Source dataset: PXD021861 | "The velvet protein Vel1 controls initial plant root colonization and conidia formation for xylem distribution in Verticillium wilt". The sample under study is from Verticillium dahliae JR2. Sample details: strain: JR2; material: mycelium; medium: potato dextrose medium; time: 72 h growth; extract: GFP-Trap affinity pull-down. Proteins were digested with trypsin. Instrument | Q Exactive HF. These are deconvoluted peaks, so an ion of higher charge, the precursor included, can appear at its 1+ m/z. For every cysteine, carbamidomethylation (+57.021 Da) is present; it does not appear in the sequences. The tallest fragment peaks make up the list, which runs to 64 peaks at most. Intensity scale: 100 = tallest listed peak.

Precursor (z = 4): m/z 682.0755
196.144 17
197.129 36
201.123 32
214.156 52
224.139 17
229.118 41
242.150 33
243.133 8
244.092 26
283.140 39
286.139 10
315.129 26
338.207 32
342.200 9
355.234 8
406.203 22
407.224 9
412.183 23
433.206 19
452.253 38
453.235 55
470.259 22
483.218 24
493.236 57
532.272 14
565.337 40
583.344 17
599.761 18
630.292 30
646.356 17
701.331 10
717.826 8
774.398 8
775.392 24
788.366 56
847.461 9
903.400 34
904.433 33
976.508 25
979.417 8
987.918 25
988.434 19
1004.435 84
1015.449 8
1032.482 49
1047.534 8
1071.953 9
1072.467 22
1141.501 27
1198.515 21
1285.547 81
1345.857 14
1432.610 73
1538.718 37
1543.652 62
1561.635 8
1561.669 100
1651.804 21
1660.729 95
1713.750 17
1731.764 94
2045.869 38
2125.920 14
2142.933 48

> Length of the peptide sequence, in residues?
The peptide has 26 residues.

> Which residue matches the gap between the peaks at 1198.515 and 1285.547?
Difference 87.032, in line with serine (S) (residue mass 87.032).

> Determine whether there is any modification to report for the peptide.
No modification to report.

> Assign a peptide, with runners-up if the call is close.
QLLDLPANEAVEFSGHTDSAHSGSSR, probability 0.99

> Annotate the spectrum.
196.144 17 unknown
197.129 36 unknown
201.123 32 int. LD-CO
214.156 52 a2
224.139 17 b2-H2O
229.118 41 int. LD
242.150 33 b2
243.133 8 unknown
244.092 26 int. NE
283.140 39 int. PAN
286.139 10 unknown
315.129 26 int. ANE
338.207 32 b3-NH3
342.200 9 int. LLD
355.234 8 b3
406.203 22 y4
407.224 9 unknown
412.183 23 int. PANE
433.206 19 unknown
452.253 38 b4-H2O
453.235 55 b4-NH3
470.259 22 b4
483.218 24 int. PANEA
493.236 57 y5
532.272 14 unknown
565.337 40 b5-H2O
583.344 17 b5
599.761 18 y12++
630.292 30 y6
646.356 17 unknown
701.331 10 y7
717.826 8 unknown
774.398 8 unknown
775.392 24 unknown
788.366 56 y8
847.461 9 b8-H2O
903.400 34 y9
904.433 33 unknown
976.508 25 b9-H2O
979.417 8 y19-NH3++
987.918 25 y19++
988.434 19 unknown
1004.435 84 y10
1015.449 8 unknown
1032.482 49 unknown
1047.534 8 b10-H2O
1071.953 9 unknown
1072.467 22 unknown
1141.501 27 y11
1198.515 21 y12
1285.547 81 y13
1345.857 14 unknown
1432.610 73 y14
1538.718 37 unknown
1543.652 62 y15-H2O
1561.635 8 unknown
1561.669 100 y15
1651.804 21 unknown
1660.729 95 y16
1713.750 17 y17-H2O
1731.764 94 y17
2045.869 38 y20
2125.920 14 y21-NH3
2142.933 48 y21

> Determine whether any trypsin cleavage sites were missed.
Count: 0.

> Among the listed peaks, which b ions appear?
b2, b3, b4 and b5.

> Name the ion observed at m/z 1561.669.
m/z 1561.669 is identified as y15, representing the last 15 residues (EFSGHTDSAHSGSSR), charge 1+.

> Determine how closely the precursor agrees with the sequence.
Calculated m/z: 682.0758; error: -0.4 ppm.